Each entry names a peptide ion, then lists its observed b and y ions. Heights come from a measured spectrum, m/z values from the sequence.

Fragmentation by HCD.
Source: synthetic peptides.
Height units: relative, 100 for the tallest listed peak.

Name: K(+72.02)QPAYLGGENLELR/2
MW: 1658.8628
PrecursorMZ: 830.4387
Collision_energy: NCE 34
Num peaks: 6
175.119 3 y1
288.203 4 y2
329.182 1 b2
417.246 1 y3
830.437 100 y7
830.441 100 b7

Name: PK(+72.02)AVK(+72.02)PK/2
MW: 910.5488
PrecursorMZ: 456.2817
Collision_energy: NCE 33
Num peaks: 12
147.113 18 y1
244.166 100 y2
298.176 51 b2
334.703 1 b5 2+
369.213 43 b3
407.755 4 y6 2+
444.282 33 y3
468.282 37 b4
543.350 17 y4
614.387 73 y5
668.398 16 b5
814.503 57 y6

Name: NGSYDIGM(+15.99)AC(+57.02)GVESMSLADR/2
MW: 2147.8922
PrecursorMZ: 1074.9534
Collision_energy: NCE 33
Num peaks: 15
172.072 8 b2
175.119 100 y1
259.104 10 b3
290.146 10 y2
361.183 8 y3
422.167 2 b4
474.267 6 y4
537.194 10 b5
561.299 10 y5
650.278 2 b6
692.340 4 y6
779.372 16 y7
908.414 17 y8
1007.483 3 y9
1064.504 21 y10

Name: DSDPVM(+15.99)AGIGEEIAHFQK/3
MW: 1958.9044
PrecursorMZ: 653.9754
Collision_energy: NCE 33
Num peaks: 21
147.113 33 y1
203.066 26 b2
275.171 15 y2
318.093 14 b3
415.146 11 b4
422.240 33 y3
529.767 18 y9 2+
559.299 42 y4
586.309 7 y10 2+
614.820 9 y11 2+
630.336 57 y5
650.338 15 y12 2+
723.856 38 y13 2+
743.420 20 y6
821.917 29 y15 2+
872.462 24 y7
1058.526 100 y9
1171.611 18 y10
1228.632 36 y11
1299.669 34 y12
1446.705 10 y13

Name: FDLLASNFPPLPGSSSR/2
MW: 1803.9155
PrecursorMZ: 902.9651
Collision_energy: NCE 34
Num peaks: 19
175.119 6 y1
263.103 13 b2
349.183 1 y3
376.187 16 b3
449.243 8 y9 2+
489.271 2 b4
493.237 1 y5
560.308 2 b5
590.289 42 y6
703.373 2 y7
761.383 1 b7
800.426 12 y8
897.479 100 y9
908.451 5 b8
1044.547 20 y10
1158.590 11 y11
1245.622 28 y12
1316.659 21 y13
1429.743 3 y14

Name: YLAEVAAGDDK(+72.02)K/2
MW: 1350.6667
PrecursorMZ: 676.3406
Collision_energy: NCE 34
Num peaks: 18
147.113 4 y1
277.155 74 b2
347.229 63 y2
348.192 29 b3
353.174 3 y6 2+
388.693 1 y7 2+
462.256 22 y3
477.234 16 b4
576.303 2 b5
577.283 9 y4
634.304 58 y5
647.340 1 b6
705.341 62 y6
776.378 100 y7
875.447 51 y8
1004.490 28 y9
1075.527 79 y10
1188.611 6 y11

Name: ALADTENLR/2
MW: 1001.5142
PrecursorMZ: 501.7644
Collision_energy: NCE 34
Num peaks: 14
175.119 22 y1
185.128 34 b2
256.166 4 b3
288.203 4 y2
316.672 2 y5 2+
371.193 1 b4
402.246 10 y3
466.246 4 y8 2+
472.240 1 b5
531.289 7 y4
632.336 42 y5
747.363 36 y6
818.400 100 y7
931.484 2 y8

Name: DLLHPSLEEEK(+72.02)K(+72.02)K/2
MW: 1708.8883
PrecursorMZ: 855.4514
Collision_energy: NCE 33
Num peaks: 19
147.113 8 y1
229.118 17 b2
342.202 4 b3
347.229 19 y2
479.261 35 b4
547.345 15 y3
616.324 5 y9 2+
676.388 4 y4
684.854 15 y10 2+
797.938 2 y12 2+
805.430 8 y5
934.473 5 y6
1034.515 3 b9
1047.557 4 y7
1134.589 12 y8
1163.558 6 b10
1231.642 100 y9
1363.674 6 b11
1368.701 4 y10

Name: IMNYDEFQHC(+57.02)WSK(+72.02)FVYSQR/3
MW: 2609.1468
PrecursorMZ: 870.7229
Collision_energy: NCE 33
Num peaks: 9
175.119 100 y1
245.132 56 b2
359.175 50 b3
390.210 57 y3
553.273 79 y4
652.341 45 y5
799.410 80 y6
1086.558 70 y8
1272.637 62 y9

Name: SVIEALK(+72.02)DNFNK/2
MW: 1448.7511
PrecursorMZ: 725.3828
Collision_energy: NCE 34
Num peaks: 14
147.113 30 y1
187.108 100 b2
261.156 27 y2
300.192 28 b3
408.224 16 y3
429.234 23 b4
500.271 10 b5
522.267 36 y4
637.294 61 y5
837.410 69 y6
950.494 53 y7
1021.531 87 y8
1150.574 77 y9
1263.658 30 y10

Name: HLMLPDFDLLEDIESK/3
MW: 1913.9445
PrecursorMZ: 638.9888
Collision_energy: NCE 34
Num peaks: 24
147.113 9 y1
234.145 43 y2
251.150 50 b2
296.667 1 b5 2+
354.181 3 b6 2+
363.187 23 y3
382.191 46 b3
417.216 2 y7 2+
427.715 1 b7 2+
476.271 25 y4
485.229 2 b8 2+
495.275 100 b4
591.298 35 y5
707.354 55 b6
720.341 78 y6
720.347 78 b12 2+
833.425 62 y7
854.423 6 b7
946.509 17 y8
969.450 87 b8
1061.536 14 y9
1082.534 25 b9
1208.604 2 y10
1439.688 2 b12

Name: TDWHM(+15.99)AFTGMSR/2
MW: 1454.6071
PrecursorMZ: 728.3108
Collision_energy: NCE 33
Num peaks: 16
175.119 43 y1
217.082 7 b2
262.151 8 y2
403.161 4 b3
450.213 18 y4
527.234 47 y9 2+
540.220 31 b4
551.261 25 y5
620.273 28 y10 2+
677.787 6 y11 2+
687.255 5 b5
698.329 40 y6
758.293 7 b6
769.366 100 y7
916.402 51 y8
1053.460 14 y9

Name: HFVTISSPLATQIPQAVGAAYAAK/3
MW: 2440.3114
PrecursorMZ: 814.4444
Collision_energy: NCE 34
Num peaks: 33
145.097 2 y3 2+
147.113 9 y1
218.150 6 y2
243.129 3 b4 2+
285.135 17 b2
289.187 6 y3
384.203 8 b3
435.229 20 b8 2+
452.250 11 y4
485.251 6 b4
491.771 8 b9 2+
523.287 11 y5
523.785 24 y11 2+
527.290 8 b10 2+
577.814 7 b11 2+
580.327 10 y12 2+
594.325 5 y6
598.335 15 b5
651.346 25 y7
685.367 6 b6
750.414 17 y8
772.399 26 b7
821.452 26 y9
949.510 9 y10
982.536 13 b9
995.541 7 b20 2+
1046.563 100 y11
1053.573 15 b10
1152.634 10 y23 2+
1154.620 5 b11
1159.647 8 y12
1282.679 12 b12
1395.763 9 b13